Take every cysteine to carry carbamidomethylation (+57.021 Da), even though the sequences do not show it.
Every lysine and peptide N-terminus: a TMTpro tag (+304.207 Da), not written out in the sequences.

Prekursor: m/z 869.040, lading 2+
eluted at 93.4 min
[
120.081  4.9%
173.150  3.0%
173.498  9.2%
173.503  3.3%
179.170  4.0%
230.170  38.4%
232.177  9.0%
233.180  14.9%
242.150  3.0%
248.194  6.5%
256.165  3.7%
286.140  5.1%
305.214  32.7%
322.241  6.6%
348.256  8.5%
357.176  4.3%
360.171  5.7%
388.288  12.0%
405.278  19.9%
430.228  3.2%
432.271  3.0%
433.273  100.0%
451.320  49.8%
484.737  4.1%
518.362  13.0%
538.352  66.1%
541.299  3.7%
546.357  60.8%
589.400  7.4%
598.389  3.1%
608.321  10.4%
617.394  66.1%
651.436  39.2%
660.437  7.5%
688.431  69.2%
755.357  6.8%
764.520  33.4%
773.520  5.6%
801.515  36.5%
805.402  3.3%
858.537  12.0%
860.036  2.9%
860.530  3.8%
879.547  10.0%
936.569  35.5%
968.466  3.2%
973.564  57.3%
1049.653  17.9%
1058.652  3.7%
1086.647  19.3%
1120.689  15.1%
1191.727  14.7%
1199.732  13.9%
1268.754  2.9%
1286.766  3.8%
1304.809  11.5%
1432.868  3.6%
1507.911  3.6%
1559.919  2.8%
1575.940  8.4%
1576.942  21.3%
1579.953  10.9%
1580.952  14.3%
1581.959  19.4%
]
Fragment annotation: 451.320 y1 | 538.352 y2 | 651.436 y3 | 764.520 y4 | 879.547 y5 | 936.569 y6 | 1049.653 y7 | 1120.689 y8 | 1191.727 y9 | 1304.809 y10 | 433.273 b1 | 546.357 b2 | 617.394 b3 | 688.431 b4 | 801.515 b5 | 858.537 b6 | 973.564 b7 | 1086.647 b8 | 1199.732 b9 | 1286.766 b10 | 1268.754 b10-H2O | 405.278 a1 | 518.362 a2 | 589.400 a3 | 660.437 a4 | 773.520 a5 | 1058.652 a8 | 860.036 precursor-H2O²⁺ | 860.530 precursor-NH3²⁺ | 242.150 internal ALG | 256.165 internal LAA | 286.140 internal LGD | 357.176 internal ALGD | 305.214 whole tag
Peptide call: QLAALGDILSK [99%]
PTMs: only the fixed ones; Calculated monoisotopic mass: 1736.0693 Da; Backbone bonds with an ion: 10 of 10; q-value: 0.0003; Stretches of unproven order: none

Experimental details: Taxon: Rattus norvegicus. Sample conditions: material: whole brain. The sample was digested using trypsin. The instrument in this experiment was Orbitrap Fusion; ions were fragmented by HCD.